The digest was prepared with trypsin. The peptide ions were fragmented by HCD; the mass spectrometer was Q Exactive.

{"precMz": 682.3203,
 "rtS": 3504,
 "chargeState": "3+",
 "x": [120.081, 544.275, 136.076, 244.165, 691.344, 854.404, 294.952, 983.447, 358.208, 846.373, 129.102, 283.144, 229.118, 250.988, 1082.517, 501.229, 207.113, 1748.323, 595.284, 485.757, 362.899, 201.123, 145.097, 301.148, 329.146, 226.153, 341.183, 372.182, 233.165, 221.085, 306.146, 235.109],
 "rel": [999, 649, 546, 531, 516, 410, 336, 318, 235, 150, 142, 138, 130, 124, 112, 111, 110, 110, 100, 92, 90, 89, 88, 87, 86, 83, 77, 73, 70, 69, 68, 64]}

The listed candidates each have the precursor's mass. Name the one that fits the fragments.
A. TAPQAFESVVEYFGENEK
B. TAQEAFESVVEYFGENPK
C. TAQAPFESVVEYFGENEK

TAQEAFESVVEYFGENPK, labeled B.

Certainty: confident
What each peak is:
120.081  Imm-F
129.102  y1-H2O
136.076  Imm-Y
145.097  a2
201.123  internal VE-CO
226.153  y2-H2O
229.118  internal VE
244.165  y2
283.144  b3-H2O
301.148  b3
329.146  internal AQE
341.183  y3-NH3
358.208  y3
501.229  b5
544.275  y5
691.344  y6
846.373  b8-H2O
854.404  y7
983.447  y8
1082.517  y9